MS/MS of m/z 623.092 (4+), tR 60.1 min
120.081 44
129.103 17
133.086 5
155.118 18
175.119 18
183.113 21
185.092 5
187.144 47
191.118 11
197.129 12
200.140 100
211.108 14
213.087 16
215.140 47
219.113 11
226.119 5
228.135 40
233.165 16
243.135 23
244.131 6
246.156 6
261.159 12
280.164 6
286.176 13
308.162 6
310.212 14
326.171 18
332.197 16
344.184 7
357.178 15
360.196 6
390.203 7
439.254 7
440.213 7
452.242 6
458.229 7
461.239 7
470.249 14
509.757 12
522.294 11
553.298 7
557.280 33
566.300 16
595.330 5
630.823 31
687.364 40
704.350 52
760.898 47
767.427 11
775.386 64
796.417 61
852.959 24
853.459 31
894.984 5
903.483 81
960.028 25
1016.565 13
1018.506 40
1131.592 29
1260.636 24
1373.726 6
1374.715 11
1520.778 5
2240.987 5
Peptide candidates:
1) NLETLLTLAFLEIDKAFSSHAR | secure
PTMs: none
Molecular formula: C113H181N29O34
Calculated monoisotopic mass: 2488.3326 Da
From protein: Protein phosphatase Mn(2+)-dependent 1K (PPM1K, Q8N3J5)
Taxon: Homo sapiens
Peak labels: immonium F (120.081) | y1 (175.119) | TL-CO internal (187.144) | AF-CO internal (191.118) | TL-H2O internal (197.129) | a2 (200.140) | b2-NH3 (211.108) | TL internal (215.140) | AF internal (219.113) | b2 (228.135) | FL-CO internal (233.165) | LE internal (243.135) | DK internal (244.131) | y2 (246.156) | FL internal (261.159) | TLA internal (286.176) | LET-H2O internal (326.171) | LAF internal (332.197) | LET internal (344.184) | b3 (357.178) | FLE internal (390.203) | b4-H2O (440.213) | y8++ (452.242) | b4 (458.229) | AFLE internal (461.239) | y4 (470.249) | y9++ (509.757) | b5-H2O (553.298) | y5 (557.280) | y10++ (566.300) | y11++ (630.823) | y12++ (687.364) | y6 (704.350) | y13++ (760.898) | b7-H2O (767.427) | y7 (775.386) | y14++ (796.417) | y15++ (852.959) | y15++ isotope (853.459) | y8 (903.483) | y17++ (960.028) | y18++ (1016.565) | y9 (1018.506) | y10 (1131.592) | y11 (1260.636) | y12 (1373.726) | y13 (1520.778)

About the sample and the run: Species: Homo sapiens. Digestion enzyme: trypsin. Frag. method: HCD.